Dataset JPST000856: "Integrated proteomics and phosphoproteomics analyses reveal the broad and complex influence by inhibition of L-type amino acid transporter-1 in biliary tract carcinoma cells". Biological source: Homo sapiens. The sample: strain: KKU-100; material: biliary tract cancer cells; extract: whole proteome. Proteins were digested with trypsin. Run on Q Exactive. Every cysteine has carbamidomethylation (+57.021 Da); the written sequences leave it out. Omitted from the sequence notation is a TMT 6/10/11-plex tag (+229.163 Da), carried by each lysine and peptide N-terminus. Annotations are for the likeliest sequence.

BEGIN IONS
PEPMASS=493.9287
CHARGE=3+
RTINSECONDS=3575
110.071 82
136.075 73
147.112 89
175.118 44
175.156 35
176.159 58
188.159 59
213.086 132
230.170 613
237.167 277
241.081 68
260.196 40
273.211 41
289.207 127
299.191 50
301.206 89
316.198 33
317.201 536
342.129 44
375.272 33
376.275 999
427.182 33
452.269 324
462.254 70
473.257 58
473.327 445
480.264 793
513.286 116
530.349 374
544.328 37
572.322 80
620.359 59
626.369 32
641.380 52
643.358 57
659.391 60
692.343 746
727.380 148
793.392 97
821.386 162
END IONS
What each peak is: 136.075 = Y immonium, 213.086 = internal PD, 230.170 = cleaved tag, 237.167 = y2^2, 289.207 = a1, 317.201 = b1, 342.129 = internal PDE, 376.275 = y1, 452.269 = a2, 462.254 = b2-H2O, 473.327 = y2, 480.264 = b2, 530.349 = y3, 641.380 = y4-H2O, 659.391 = y4, 692.343 = b4, 793.392 = a5, 821.386 = b5
Proposed peptide: SYPDEEGPK - 99%
PTMs: only the fixed ones | Calculated mass: 1478.7659 Da | Share of listed intensity explained: 82% | Cleavages seen: 7 of 8 | Protein: Procollagen galactosyltransferase 1 (COLGALT1, Q8NBJ5) | Protein's organism: Homo sapiens | Measured neutral mass: 1478.764 Da | Residues whose order the peaks leave open: P3-D4